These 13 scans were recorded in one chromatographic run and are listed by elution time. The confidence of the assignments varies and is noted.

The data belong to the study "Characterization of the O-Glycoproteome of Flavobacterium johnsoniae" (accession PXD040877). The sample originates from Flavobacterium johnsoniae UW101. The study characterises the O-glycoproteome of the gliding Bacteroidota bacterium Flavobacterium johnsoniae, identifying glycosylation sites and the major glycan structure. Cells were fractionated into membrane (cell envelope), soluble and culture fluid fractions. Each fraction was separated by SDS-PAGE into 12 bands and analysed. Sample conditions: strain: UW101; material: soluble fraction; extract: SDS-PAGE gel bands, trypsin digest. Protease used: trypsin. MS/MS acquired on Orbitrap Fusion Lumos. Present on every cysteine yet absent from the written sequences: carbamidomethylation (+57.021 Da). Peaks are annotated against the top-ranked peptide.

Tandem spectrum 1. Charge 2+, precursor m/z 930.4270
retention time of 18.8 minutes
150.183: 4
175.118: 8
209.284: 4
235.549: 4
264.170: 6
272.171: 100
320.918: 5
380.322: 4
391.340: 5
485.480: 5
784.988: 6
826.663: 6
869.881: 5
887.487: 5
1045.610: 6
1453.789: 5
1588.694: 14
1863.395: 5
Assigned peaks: {"175.118": "y1", "272.171": "y2", "1588.694": "b13"}
Peptide: EQKEESKQEEDIDPR, probability 60%

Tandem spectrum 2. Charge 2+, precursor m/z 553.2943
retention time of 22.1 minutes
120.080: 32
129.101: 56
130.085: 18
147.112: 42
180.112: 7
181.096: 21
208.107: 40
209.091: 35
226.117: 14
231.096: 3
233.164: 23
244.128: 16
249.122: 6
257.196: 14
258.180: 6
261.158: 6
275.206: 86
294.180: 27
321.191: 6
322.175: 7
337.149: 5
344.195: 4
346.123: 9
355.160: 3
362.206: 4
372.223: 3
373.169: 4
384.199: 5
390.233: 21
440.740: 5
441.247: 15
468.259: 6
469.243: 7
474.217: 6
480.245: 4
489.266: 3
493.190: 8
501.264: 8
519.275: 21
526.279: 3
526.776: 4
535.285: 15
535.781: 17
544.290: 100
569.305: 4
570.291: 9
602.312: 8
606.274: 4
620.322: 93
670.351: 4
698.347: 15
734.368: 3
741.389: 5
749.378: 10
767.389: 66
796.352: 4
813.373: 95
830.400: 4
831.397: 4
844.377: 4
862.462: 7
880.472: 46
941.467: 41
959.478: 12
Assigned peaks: {"120.080": "F immonium", "129.101": "y1-H2O", "130.085": "y1-NH3", "147.112": "y1", "208.107": "b2-H2O", "209.091": "b2-NH3", "226.117": "b2", "231.096": "TE internal", "233.164": "LF-CO internal", "244.128": "DK internal", "249.122": "FT internal", "257.196": "y2-H2O", "258.180": "y2-NH3", "261.158": "LF internal", "275.206": "y2", "321.191": "b3-H2O", "322.175": "b3-NH3", "344.195": "LFT-H2O internal", "346.123": "TED internal", "355.160": "EDK-H2O internal", "362.206": "LFT internal", "372.223": "y3-H2O", "373.169": "EDK internal", "384.199": "y6++", "390.233": "y3", "440.740": "y7++", "468.259": "b4-H2O", "469.243": "b4-NH3", "474.217": "TEDK internal", "480.245": "b8++", "489.266": "y8++", "493.190": "FTED internal", "501.264": "y4-H2O", "519.275": "y4", "544.290": "prec-H2O++", "569.305": "b5-H2O", "570.291": "b5-NH3", "602.312": "y5-H2O", "620.322": "y5", "698.347": "b6-H2O", "749.378": "y6-H2O", "767.389": "y6", "813.373": "b7-H2O", "862.462": "y7-H2O", "880.472": "y7", "941.467": "b8-H2O", "959.478": "b8"}
Peptide: QPLFTEDKK, probability 99%
Mods: none
Chemical formula: C50H80N12O16
Order not shown by the fragments: none

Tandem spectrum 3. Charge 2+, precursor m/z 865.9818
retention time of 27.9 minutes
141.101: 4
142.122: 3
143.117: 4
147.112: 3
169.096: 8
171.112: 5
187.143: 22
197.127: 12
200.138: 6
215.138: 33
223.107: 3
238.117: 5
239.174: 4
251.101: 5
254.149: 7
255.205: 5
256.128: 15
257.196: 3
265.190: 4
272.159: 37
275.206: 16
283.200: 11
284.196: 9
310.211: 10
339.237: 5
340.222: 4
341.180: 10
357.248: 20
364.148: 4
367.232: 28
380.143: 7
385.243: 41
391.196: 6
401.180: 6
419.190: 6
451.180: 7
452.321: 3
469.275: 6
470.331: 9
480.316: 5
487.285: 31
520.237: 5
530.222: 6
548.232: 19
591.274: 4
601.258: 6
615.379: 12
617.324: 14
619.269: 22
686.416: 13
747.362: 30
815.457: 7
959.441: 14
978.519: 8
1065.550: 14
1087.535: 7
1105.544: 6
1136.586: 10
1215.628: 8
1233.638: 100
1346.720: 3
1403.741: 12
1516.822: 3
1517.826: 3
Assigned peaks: {"141.101": "PA-CO internal", "143.117": "IG-CO internal", "147.112": "y1", "169.096": "PA internal", "171.112": "IG internal", "187.143": "a2", "197.127": "b2-H2O", "200.138": "AK internal", "215.138": "b2", "223.107": "SY-CO internal", "238.117": "PAS-H2O internal", "251.101": "SY internal", "254.149": "TIG-H2O internal", "256.128": "PAS internal", "257.196": "y2-H2O", "272.159": "TIG internal", "275.206": "y2", "284.196": "IGL internal", "310.211": "b3-H2O", "341.180": "KPD internal", "357.248": "a4", "364.148": "YEA internal", "367.232": "b4-H2O", "380.143": "SYE internal", "385.243": "b4", "419.190": "PASY internal", "451.180": "ASYE internal", "469.275": "y4-H2O", "480.316": "b5-H2O", "487.285": "y4", "548.232": "PASYE internal", "615.379": "y5", "617.324": "y11++", "619.269": "PASYEA internal", "686.416": "y6", "815.457": "y7", "978.519": "y8", "1065.550": "y9", "1136.586": "y10", "1215.628": "y11-H2O", "1233.638": "y11", "1346.720": "y12", "1403.741": "y13", "1516.822": "y14", "1517.826": "y14 isotope"}
Peptide: ITIGLPASYEAKPDKK, probability 99%
Mods: none
Chemical formula: C79H131N19O24
Order not shown by the fragments: I1-T2, P13-D14

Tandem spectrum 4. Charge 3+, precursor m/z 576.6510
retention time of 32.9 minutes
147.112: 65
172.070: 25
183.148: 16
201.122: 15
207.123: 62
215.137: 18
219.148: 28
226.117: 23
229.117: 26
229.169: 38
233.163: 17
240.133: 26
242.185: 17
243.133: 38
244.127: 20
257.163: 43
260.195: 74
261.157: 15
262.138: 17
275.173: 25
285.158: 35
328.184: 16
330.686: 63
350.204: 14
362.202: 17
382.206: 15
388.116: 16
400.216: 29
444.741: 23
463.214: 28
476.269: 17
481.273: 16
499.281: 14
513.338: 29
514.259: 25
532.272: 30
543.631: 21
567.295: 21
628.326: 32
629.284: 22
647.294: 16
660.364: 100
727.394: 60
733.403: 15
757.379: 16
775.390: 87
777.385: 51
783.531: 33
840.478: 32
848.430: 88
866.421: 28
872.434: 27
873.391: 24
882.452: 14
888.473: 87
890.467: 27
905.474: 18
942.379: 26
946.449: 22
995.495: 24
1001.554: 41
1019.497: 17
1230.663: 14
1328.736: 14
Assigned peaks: {"147.112": "y1", "244.127": "a3", "262.138": "y2", "328.184": "VEV internal", "330.686": "y5++", "382.206": "b4-H2O", "400.216": "b4", "444.741": "y7++", "481.273": "b5-H2O", "499.281": "b5", "514.259": "DIRE internal", "543.631": "y14+++", "628.326": "b6", "660.364": "y5", "727.394": "b7", "757.379": "y6-H2O", "775.390": "y6", "840.478": "b8", "888.473": "y7", "1001.554": "y8", "1328.736": "y11"}
Peptide: VGDKVEVLIDIREDK, probability 99%
Mods: none
Chemical formula: C75H130N20O26
Order not shown by the fragments: G2-K4, I11-E13

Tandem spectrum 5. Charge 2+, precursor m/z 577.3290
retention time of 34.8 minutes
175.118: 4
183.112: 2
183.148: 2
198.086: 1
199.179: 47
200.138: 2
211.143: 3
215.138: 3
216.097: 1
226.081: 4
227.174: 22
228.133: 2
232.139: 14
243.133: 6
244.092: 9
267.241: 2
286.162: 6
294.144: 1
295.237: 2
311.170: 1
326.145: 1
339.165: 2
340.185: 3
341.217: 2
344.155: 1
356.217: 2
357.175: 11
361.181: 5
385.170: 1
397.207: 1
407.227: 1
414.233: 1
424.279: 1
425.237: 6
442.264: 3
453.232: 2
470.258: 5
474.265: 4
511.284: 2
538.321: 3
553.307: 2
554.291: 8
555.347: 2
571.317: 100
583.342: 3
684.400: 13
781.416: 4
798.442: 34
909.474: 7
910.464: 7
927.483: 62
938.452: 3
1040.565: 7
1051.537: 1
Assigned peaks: {"175.118": "y1", "183.148": "LP-CO internal", "199.179": "a2", "200.138": "NL-CO internal", "211.143": "LP internal", "215.138": "LE-CO internal", "216.097": "EN-CO internal", "226.081": "EN-H2O internal", "227.174": "b2", "228.133": "NL internal", "232.139": "y2", "243.133": "LE internal", "244.092": "EN internal", "286.162": "y5++", "339.165": "LEN-H2O internal", "340.185": "PLE internal", "344.155": "y3-NH3", "356.217": "b3", "357.175": "LEN internal", "361.181": "y3", "397.207": "PLEG internal", "442.264": "a4", "453.232": "b4-NH3", "470.258": "b4", "474.265": "y4", "553.307": "y5-H2O", "554.291": "y5-NH3", "555.347": "a5", "571.317": "y5", "583.342": "b5", "684.400": "y6", "781.416": "y7-NH3", "798.442": "y7", "909.474": "y8-H2O", "910.464": "y8-NH3", "927.483": "y8", "1040.565": "y9"}
Peptide: LLENLPLEGR, probability 99%
Mods: none
Chemical formula: C51H88N14O16
Order not shown by the fragments: none

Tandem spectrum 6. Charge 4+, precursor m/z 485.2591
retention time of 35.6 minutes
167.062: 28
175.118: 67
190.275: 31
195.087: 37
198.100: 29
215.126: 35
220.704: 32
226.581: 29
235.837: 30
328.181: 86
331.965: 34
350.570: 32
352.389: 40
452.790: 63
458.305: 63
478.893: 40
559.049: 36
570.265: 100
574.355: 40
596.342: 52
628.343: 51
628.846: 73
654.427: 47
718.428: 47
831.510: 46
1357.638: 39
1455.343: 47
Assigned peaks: {"175.118": "y1", "458.305": "y4", "570.265": "b5", "596.342": "y11-CH4SO++", "628.343": "y11++", "628.846": "y11++ isotope", "654.427": "y6-CH4SO", "718.428": "y6", "831.510": "y7"}
Peptide: LGHDFIGTEHLM[Oxidation]LGILR, probability 90%
Mods: oxidation on M12
Chemical formula: C87H140N24O24S
Order not shown by the fragments: L1-F5, G7-H10, M12-L13, G14-L16

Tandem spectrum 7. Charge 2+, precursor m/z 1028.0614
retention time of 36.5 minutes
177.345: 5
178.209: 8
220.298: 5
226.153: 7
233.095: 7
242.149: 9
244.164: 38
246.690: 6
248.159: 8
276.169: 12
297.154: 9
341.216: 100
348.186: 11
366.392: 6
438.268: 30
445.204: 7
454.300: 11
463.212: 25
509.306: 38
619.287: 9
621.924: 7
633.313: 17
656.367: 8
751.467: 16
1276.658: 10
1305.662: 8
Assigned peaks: {"226.153": "y2-H2O", "233.095": "b2", "242.149": "QI internal", "244.164": "y2", "276.169": "FK internal", "341.216": "y3", "454.300": "y4", "619.287": "b5-H2O", "751.467": "y7"}
Peptide: MTFKEQIQQGIPSILPPK, probability 90%
Mods: none
Chemical formula: C94H155N23O26S
Order not shown by the fragments: M1-T2, F3-I11, P12-I14, P17-K18

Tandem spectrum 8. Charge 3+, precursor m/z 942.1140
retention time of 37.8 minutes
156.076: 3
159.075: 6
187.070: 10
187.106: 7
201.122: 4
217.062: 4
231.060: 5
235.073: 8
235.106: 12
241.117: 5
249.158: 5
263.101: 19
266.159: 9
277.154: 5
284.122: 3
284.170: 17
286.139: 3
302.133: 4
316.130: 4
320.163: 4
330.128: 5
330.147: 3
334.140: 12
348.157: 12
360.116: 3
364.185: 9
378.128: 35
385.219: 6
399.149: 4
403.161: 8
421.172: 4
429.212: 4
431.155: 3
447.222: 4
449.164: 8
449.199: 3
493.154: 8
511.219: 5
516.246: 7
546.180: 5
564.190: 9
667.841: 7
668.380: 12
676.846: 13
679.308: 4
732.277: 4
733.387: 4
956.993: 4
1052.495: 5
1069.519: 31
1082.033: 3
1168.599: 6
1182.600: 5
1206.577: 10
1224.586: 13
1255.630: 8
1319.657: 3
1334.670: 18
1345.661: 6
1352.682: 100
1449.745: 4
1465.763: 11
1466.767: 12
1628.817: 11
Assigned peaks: {"159.075": "a2", "187.070": "b2", "187.106": "VS internal", "201.122": "SL internal", "217.062": "M[Oxidation]S-H2O internal", "231.060": "DD internal", "235.073": "M[Oxidation]S internal", "235.106": "DF-CO internal", "249.158": "LY-CO internal", "263.101": "DF internal", "266.159": "y2-H2O", "277.154": "LY internal", "284.122": "DVS-H2O internal", "284.170": "y2", "302.133": "DVS internal", "316.130": "b3-H2O", "330.128": "DDV internal", "330.147": "M[Oxidation]SL-H2O internal", "334.140": "b3", "348.157": "M[Oxidation]SL internal", "364.185": "SLY internal", "378.128": "DFD internal", "385.219": "IDR internal", "421.172": "a4", "431.155": "b4-H2O", "447.222": "VM[Oxidation]SL internal", "449.164": "b4", "493.154": "DFDD internal", "511.219": "M[Oxidation]SLY internal", "546.180": "b5-H2O", "564.190": "b5", "667.841": "y12-H2O++", "668.380": "y5", "676.846": "y12++", "732.277": "b7-H2O", "733.387": "y13++", "1168.599": "y10", "1255.630": "y11", "1334.670": "y12-H2O", "1352.682": "y12", "1465.763": "y13", "1466.767": "y13 isotope", "1628.817": "y14"}
Peptide: ADFDDVSVM[Oxidation]SLYLPSGTNIDRLDHK, probability 90%
Mods: oxidation on M9
Chemical formula: C122H190N32O43S
Order not shown by the fragments: A1-D2, V6-L11, G16-D20, R21-D23, H24-K25

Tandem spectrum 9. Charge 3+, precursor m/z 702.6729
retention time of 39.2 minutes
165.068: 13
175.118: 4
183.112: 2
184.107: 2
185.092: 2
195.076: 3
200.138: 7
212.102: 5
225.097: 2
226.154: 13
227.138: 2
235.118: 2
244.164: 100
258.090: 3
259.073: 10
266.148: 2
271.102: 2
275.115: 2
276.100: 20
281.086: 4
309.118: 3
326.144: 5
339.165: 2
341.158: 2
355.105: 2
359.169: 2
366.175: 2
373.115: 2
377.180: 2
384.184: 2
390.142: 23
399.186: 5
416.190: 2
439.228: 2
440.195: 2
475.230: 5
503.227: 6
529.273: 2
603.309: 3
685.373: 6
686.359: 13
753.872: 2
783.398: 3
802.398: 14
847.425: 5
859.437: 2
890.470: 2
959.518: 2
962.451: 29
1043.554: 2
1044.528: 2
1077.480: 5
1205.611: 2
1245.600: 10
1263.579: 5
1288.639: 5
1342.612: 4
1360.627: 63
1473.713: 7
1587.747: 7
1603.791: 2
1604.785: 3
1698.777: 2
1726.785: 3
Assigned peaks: {"212.102": "b2-CH4SO", "226.154": "y2-H2O", "227.138": "y2-NH3", "244.164": "y2", "258.090": "b2-H2O", "259.073": "b2-NH3", "276.100": "b2", "326.144": "b3-CH4SO", "373.115": "b3-NH3", "390.142": "b3", "399.186": "PSVD internal", "439.228": "b4-CH4SO", "475.230": "a4", "503.227": "b4", "603.309": "y10++", "753.872": "y13++", "802.398": "y14++", "1205.611": "y10", "1603.791": "y14", "1604.785": "y14 isotope"}
Peptide: M[Oxidation]QNIPSVDLRDFLSDDPK, probability 90%
Mods: oxidation on M1
Chemical formula: C90H144N24O32S
Order not shown by the fragments: M1-Q2, S6-D8, L9-D16, P17-K18

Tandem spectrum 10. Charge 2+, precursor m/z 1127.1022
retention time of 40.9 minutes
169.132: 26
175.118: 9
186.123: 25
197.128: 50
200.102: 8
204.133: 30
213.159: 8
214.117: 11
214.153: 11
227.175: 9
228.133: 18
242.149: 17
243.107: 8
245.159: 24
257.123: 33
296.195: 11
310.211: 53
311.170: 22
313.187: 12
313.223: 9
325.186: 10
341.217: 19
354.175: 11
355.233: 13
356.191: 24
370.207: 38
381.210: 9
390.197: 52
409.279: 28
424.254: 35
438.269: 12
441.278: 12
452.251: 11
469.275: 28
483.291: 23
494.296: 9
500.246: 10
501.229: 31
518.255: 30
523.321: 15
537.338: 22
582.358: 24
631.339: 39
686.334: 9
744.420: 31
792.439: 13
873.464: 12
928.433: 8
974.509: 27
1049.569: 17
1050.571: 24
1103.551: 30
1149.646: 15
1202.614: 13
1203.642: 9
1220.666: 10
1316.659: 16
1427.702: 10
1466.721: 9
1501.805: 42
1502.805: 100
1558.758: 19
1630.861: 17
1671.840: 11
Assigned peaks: {"186.123": "y2-H2O", "204.133": "y2", "228.133": "b3", "257.123": "GAQ internal", "313.187": "AQL internal", "341.217": "LLN internal", "355.233": "QLL internal", "356.191": "b4", "370.207": "GAQL internal", "390.197": "y4", "441.278": "a5", "452.251": "b5-NH3", "469.275": "b5", "500.246": "y5-H2O", "501.229": "y5-NH3", "518.255": "y5", "582.358": "b6", "631.339": "y6", "744.420": "y7", "873.464": "y8", "974.509": "y9", "1103.551": "y10", "1202.614": "y11", "1316.659": "y12", "1427.702": "y13-NH3", "1558.758": "y14", "1671.840": "y15"}
Peptide: VGAQLLLNQNVETELLQGEGK, probability 99%
Mods: none
Chemical formula: C97H165N27O34
Order not shown by the fragments: V1-A3, N8-Q9, G18-E19, G20-K21

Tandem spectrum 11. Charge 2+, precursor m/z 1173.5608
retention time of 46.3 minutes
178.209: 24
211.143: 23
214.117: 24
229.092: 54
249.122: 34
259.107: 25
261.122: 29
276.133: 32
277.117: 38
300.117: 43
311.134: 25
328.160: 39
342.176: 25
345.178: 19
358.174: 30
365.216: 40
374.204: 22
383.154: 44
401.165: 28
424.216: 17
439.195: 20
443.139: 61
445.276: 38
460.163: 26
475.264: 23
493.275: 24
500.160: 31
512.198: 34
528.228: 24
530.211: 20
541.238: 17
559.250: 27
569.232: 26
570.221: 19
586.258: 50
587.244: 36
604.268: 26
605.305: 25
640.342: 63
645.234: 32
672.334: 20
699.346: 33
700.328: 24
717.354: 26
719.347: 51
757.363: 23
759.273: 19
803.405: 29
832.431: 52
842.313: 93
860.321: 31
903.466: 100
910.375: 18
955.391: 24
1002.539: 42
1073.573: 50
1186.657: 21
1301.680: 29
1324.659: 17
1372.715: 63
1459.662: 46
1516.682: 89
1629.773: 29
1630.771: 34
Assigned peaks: {"249.122": "a2", "259.107": "b2-H2O", "277.117": "b2", "328.160": "VNN internal", "342.176": "NNI internal", "358.174": "b3-H2O", "365.216": "y3", "439.195": "YFQ internal", "443.139": "PDDD internal", "475.264": "y4-H2O", "493.275": "y4", "586.258": "b5-H2O", "587.244": "b5-NH3", "604.268": "b5", "640.342": "y5", "699.346": "b6-H2O", "700.328": "b6-NH3", "717.354": "b6", "803.405": "y6", "1459.662": "y12", "1516.682": "y13", "1629.773": "y14", "1630.771": "y14 isotope"}
Peptide: EFVNNILGPDDDITYFQFAK, probability 90%
Mods: none
Chemical formula: C109H156N24O34
Order not shown by the fragments: E1-F2, V3-N5, P9-T14, F18-K20

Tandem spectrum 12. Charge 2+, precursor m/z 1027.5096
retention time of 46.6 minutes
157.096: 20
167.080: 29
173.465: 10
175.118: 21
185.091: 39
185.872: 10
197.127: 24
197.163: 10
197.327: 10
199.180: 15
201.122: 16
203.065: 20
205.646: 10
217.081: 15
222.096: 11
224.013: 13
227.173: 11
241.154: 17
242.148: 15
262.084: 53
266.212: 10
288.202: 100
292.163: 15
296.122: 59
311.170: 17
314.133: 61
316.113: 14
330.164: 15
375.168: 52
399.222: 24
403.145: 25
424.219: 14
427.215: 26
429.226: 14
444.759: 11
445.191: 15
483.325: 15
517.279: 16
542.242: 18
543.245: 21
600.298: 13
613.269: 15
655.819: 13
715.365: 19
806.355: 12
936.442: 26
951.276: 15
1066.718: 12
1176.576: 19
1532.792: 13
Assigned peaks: {"175.118": "y1", "262.084": "b2", "288.202": "y2", "311.170": "b3-CH4SO", "316.113": "EAD internal", "330.164": "SIE internal", "375.168": "b3", "1176.576": "y10", "1532.792": "y14"}
Peptide: M[Oxidation]NIFVGSLPFSIEEADLR, probability 90%
Mods: oxidation on M1
Chemical formula: C92H144N22O29S
Order not shown by the fragments: M1-N2, V5-L8, P9-D16

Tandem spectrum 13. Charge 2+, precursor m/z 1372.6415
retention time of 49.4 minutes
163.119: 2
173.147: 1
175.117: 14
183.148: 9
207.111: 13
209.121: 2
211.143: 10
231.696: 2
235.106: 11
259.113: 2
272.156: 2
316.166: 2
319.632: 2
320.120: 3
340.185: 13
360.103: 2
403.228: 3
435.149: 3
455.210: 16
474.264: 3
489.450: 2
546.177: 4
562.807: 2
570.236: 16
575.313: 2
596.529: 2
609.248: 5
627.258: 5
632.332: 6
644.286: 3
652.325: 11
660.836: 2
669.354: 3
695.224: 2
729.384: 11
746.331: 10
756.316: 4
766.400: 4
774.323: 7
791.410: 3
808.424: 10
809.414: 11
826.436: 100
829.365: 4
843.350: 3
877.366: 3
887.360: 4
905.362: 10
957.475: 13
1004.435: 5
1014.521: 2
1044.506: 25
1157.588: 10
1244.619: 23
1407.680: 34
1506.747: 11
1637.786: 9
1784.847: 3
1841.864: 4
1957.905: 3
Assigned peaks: {"175.117": "y1", "183.148": "PL-CO internal", "207.111": "a2", "211.143": "PL internal", "235.106": "b2", "316.166": "b3-H2O", "320.120": "DGF internal", "340.185": "PLE internal", "360.103": "EDD internal", "403.228": "y3", "435.149": "DDGF internal", "455.210": "PLED internal", "474.264": "y4", "570.236": "PLEDD internal", "575.313": "y5", "627.258": "PLEDDG internal", "632.332": "y6", "729.384": "y7", "808.424": "y8-H2O", "809.414": "y8-NH3", "826.436": "y8", "957.475": "y9", "1044.506": "y10", "1157.588": "y11", "1244.619": "y12", "1407.680": "y13", "1506.747": "y14", "1637.786": "y15", "1784.847": "y16", "1841.864": "y17"}
Peptide: SFVPLEDDGFMVYSLSMPPGTALDR, probability 99%
Mods: none
Chemical formula: C123H186N28O39S2
Order not shown by the fragments: S1-F2, V3-D8, L23-D24